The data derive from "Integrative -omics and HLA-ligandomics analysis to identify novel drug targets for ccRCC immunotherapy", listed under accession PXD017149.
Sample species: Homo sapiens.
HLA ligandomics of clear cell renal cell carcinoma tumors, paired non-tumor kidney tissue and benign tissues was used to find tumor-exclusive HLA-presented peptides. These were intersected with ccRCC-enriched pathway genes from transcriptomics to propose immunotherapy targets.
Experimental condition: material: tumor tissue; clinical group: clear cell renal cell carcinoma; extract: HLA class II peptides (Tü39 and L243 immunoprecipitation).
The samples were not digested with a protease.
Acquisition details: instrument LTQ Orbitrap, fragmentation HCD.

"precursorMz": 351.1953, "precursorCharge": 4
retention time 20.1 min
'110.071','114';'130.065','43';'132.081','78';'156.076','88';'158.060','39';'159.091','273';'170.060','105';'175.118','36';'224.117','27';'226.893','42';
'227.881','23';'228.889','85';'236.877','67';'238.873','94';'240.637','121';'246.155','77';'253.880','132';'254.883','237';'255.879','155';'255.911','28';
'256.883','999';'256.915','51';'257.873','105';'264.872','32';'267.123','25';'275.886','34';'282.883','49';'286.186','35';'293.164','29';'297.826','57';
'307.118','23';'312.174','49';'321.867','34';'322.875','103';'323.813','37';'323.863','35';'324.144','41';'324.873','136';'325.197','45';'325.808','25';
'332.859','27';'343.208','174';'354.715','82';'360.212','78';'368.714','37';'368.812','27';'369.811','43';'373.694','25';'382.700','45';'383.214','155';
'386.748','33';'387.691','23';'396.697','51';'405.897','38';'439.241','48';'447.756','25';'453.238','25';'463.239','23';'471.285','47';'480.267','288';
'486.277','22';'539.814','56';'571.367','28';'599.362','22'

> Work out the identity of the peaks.
156.076 is y1, 312.174 is y2, 383.214 is y3, 480.267 is y4, 240.637 is y4(2+), 539.814 is y10(2+), 360.212 is y10(3+), 405.897 is y11(3+), 324.144 is b2, 463.239 is y4-NH3, 396.697 is b7-NH3(2+), 453.238 is b8-NH3(2+), 325.197 is int. PAR, 110.071 is imm(H), 159.091 is imm(W)

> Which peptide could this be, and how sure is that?
WHKRGGSLPARH
Reliability: 99%

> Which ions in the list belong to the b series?
b2.

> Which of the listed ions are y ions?
y1, y2, y3, y4, y10 and y11.